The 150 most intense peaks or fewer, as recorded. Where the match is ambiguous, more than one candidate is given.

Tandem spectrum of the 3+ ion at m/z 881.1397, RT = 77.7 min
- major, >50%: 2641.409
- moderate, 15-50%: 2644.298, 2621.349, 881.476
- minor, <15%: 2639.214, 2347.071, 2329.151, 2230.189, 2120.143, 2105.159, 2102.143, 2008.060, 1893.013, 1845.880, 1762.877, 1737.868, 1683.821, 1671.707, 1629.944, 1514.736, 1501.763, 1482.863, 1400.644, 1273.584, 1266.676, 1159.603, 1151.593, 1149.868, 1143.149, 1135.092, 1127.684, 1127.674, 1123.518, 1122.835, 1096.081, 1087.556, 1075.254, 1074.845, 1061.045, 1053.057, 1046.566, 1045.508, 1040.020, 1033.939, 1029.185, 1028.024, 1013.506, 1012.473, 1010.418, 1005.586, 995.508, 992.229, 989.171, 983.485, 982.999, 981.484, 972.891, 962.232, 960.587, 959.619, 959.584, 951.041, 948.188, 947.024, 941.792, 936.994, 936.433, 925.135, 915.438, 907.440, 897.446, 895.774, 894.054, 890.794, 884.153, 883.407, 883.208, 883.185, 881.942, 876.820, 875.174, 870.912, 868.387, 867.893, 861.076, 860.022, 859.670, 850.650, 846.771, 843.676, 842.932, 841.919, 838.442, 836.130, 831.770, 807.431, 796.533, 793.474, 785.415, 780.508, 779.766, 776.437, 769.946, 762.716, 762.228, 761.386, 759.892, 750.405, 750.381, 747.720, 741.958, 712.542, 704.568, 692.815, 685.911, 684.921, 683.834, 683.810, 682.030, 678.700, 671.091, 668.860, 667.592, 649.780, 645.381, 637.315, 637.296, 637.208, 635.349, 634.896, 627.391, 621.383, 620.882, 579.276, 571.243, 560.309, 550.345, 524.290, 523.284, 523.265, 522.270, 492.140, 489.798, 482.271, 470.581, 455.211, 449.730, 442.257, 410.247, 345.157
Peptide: LKVQTLIYPALQNFDFDLPSYR (confidence 99%)
Mods: none; Chemical formula: C125H189N29O34; Theoretical neutral mass: 2640.3952 Da; Intensity explained: 42%; Bond coverage: 11 of 21; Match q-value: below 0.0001; Measured neutral mass: 2640.397 Da; Order not fixed by the main ion series: L1-I7, P9-A10, P19-R22
Identified fragments: 522.270 (y4), 620.882 (b11^2), 621.383 (b11^2+i), 635.349 (y5), 637.296 (y10^2), 684.921 (b12^2), 692.815 (y11-NH3^2), 750.381 (y6), 796.533 (b7), 841.919 (y14^2), 897.446 (y7), 959.584 (b8), 960.587 (b8+i), 995.508 (b17-NH3^2), 1012.473 (y8), 1028.024 (y17-NH3^2), 1127.684 (b10), 1273.584 (y10), 1482.863 (b13), 1514.736 (y12), 1629.944 (b14), 1845.880 (y15), 2102.143 (b18-H2O), 2120.143 (b18), 2641.409 (precursor)

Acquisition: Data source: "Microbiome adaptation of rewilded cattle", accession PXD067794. The sample was obtained from Bos taurus. The study examines the gut microbiome of a herd of rewilded cattle foraging on forest plants, grasses and seaweeds, using metagenomics, metaproteomics and plant DNA sequencing. Faecal samples from one collection period were analysed by metaproteomics to see which forages are digested and how microbial functions look. Peptides were generated by digestion with trypsin. The spectra were recorded on timsTOF Pro.